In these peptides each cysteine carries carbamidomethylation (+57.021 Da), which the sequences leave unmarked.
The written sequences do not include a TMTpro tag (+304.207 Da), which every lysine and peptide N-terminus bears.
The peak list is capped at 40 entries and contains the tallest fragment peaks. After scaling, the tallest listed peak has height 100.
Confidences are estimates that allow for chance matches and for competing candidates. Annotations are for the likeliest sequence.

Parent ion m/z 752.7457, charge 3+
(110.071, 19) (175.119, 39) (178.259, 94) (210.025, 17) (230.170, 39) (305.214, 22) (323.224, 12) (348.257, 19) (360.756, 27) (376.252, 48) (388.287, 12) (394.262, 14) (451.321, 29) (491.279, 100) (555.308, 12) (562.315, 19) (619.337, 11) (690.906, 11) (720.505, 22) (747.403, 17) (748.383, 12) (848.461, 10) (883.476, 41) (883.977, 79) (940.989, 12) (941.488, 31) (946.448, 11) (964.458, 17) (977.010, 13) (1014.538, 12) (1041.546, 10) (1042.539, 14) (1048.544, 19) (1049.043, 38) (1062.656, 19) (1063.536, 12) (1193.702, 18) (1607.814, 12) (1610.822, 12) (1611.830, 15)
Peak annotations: [(175.119, "y_1"), (305.214, "whole tag"), (348.257, "a_1"), (360.756, "y_3++"), (376.252, "b_1"), (491.279, "b_2"), (562.315, "b_3"), (619.337, "b_4"), (720.505, "y_3"), (748.383, "b_5"), (883.476, "y_13++"), (883.977, "y_13++ isotope"), (940.989, "y_14++"), (946.448, "b_7-H2O"), (964.458, "b_7"), (1041.546, "b_14++"), (1062.656, "y_6"), (1193.702, "y_7")]
Interpretation: AN[Deamidated]AGEESVMNLDKLR, 99%
PTMs: deamidation on N2
Formula: C83[13C]14H164N22[15N]4O32S
Theoretical neutral mass: 2255.2077 Da
Intensity explained: 53%
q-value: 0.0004
Species: Mus musculus
Order not fixed by the main ion series: E6-S7, N10-D12, K13-L14

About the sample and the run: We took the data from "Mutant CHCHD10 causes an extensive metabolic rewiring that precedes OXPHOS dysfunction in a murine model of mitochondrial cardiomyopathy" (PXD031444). The sample was obtained from Mus musculus. Recorded for this sample: material: heart. Enzyme: trypsin. The fragmentation method was HCD, and the measurements were made on Orbitrap Fusion Lumos.